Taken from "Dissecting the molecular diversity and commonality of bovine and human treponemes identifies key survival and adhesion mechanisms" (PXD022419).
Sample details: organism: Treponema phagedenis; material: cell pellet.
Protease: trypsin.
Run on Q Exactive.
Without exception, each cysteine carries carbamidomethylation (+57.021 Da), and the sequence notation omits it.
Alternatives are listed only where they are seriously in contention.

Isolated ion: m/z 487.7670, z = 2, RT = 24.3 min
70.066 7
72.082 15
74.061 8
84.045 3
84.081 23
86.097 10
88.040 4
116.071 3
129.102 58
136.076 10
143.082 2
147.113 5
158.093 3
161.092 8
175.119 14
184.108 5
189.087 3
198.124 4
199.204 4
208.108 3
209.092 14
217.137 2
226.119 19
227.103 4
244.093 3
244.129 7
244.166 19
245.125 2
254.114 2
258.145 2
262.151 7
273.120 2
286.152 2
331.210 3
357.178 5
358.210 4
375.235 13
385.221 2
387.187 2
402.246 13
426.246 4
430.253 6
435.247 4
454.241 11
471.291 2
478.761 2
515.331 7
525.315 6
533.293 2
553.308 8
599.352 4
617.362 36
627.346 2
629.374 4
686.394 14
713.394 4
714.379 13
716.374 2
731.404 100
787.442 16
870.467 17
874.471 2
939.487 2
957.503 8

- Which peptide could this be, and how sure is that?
  DKNELLSR
Reliability: firm

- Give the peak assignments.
  84.045  E-H2O immonium
84.081  K-NH3 immonium
86.097  L/I immonium
88.040  a1
158.093  y1-NH3
175.119  y1
226.119  b2-H2O
227.103  b2-NH3
244.093  int. NE
244.129  b2
245.125  y2-NH3
262.151  y2
357.178  int. NEL
358.210  y3-NH3
375.235  y3
430.253  y7++
471.291  y4-NH3
478.761  parent-H2O++
599.352  y5-H2O
617.362  y5
714.379  y6-NH3
731.404  y6
Probable second peptide in the scan: TSTGNIAGVR, charge 2, m/z 488.27; its peaks: b2 189.087, y3 331.210, y4 402.246, y5 515.331, y6 629.374, y7 686.394, y8 787.442, y9 874.471